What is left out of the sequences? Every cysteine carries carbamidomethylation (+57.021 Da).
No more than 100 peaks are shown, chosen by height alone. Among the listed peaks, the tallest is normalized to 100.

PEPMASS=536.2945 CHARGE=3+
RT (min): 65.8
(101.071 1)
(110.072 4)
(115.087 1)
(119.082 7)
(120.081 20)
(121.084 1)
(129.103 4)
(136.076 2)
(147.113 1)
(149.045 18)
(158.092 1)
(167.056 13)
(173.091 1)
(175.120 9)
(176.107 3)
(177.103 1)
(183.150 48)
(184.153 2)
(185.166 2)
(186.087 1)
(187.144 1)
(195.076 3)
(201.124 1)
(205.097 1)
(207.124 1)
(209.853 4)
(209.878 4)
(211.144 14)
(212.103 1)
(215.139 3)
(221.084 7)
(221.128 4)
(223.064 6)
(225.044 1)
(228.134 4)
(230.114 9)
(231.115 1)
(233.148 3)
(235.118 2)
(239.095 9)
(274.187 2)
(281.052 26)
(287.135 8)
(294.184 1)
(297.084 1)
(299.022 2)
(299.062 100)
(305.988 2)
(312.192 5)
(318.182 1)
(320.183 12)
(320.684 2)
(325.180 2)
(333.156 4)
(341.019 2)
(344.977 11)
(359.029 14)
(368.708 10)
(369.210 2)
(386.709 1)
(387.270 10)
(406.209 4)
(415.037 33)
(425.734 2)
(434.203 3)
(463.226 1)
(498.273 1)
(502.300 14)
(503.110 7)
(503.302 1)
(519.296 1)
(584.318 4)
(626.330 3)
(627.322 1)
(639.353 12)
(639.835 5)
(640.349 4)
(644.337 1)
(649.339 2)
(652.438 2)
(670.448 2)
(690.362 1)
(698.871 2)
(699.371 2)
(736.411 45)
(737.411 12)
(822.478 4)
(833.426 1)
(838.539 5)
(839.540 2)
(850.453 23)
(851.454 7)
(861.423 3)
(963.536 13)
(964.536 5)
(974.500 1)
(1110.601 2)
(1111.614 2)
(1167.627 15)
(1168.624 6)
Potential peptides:
  PLTQGFINPHDIVR	firm
PTMs: none
Formula: C73H115N21O20
Monoisotopic mass: 1605.8627 Da
Cleavage: one end was not made by the enzyme
Residues whose order the peaks leave open: P1-L2
Peak assignments: y(1) (175.120), y(2) (274.187), y(3) (387.270), y(4) (502.300), y(5) (639.353), y(5)^2 (320.183), y(6) (736.411), y(6)^2 (368.708), y(7) (850.453), y(7)^2 (425.734), y(8) (963.536), y(9) (1110.601), y(10) (1167.627), y(10)^2 (584.318), y(12)^2 (698.871), b(2) (211.144), b(3) (312.192), b(6) (644.337), y(1)-NH3 (158.092), y(7)-NH3 (833.426), y(11)-NH3^2 (639.835), y(12)-NH3^2 (690.362), b(3)-H2O (294.184), b(6)-H2O (626.330), a(2) (183.150), GF-CO internal (177.103), QG internal (186.087), LT-CO internal (187.144), GF internal (205.097), PH-CO internal (207.124), NP internal (212.103), LT internal (215.139), IN internal (228.134), TQ internal (230.114), PH internal (235.118), TQG internal (287.135), GFI internal (318.182), QGF internal (333.156), TQGF internal (434.203), immonium Q (101.071), immonium H (110.072), immonium F (120.081), immonium F M+1 (121.084), a(2) M+1 (184.153), TQ internal M+1 (231.115), y(5)^2 M+1 (320.684), y(6)^2 M+1 (369.210), y(4) M+1 (503.302), y(12)^2 M+1 (699.371), y(6) M+1 (737.411), y(7) M+1 (851.454), y(8) M+1 (964.536), y(10) M+1 (1168.624)

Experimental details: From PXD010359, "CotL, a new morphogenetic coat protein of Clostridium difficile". The sample was prepared from Clostridioides difficile 630. Sample conditions: strain: 630; material: spores; extract: total spore proteins, urea 8 M. Digestion enzyme: trypsin. Precursors were fragmented using HCD; instrument: Q Exactive HF.